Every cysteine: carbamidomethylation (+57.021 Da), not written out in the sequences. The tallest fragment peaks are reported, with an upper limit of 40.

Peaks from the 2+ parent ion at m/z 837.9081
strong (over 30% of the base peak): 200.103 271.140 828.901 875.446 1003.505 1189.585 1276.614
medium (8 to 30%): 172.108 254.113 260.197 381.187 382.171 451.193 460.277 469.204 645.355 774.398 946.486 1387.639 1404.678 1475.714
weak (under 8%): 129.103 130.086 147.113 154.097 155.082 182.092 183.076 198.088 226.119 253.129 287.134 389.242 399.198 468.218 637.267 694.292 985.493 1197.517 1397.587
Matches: {"QAAQSWGATEGQAELK": "99%"}
Mods: none
Calculated mass: 1673.8009 Da
Mass error: +0.4 ppm
Bonds covered: 13 of 15
Taxon: Sordaria macrospora
Measured neutral mass: 1673.802 Da
Ion assignments: {"1003.505": "y10", "1276.614": "y12", "1189.585": "y11", "828.901": "prec-H2O++", "875.446": "y8", "200.103": "b2", "271.140": "b3", "645.355": "y6", "946.486": "y9", "1475.714": "y14", "469.204": "b5-NH3", "774.398": "y7", "254.113": "b3-NH3", "460.277": "y4", "260.197": "y2", "172.108": "a2", "382.171": "b4-NH3", "381.187": "b4-H2O", "1404.678": "y13", "1387.639": "y13-NH3", "182.092": "b2-H2O", "147.113": "y1", "399.198": "b4", "389.242": "y3", "183.076": "b2-NH3", "129.103": "y1-H2O", "253.129": "b3-H2O", "287.134": "int. AQS", "468.218": "b5-H2O", "985.493": "y10-H2O", "1197.517": "b12-H2O", "130.086": "y1-NH3"}

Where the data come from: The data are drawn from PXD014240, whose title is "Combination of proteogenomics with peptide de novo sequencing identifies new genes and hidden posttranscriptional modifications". Species: Sordaria macrospora. Experimental condition: strain: R19027 (wild type); genotype: wild type; genome: PRJNA391581; material: mycelium; time: 7 days; medium: BMM liquid medium; method: trypsin digestion, pH 8. Proteins were cut into peptides with trypsin.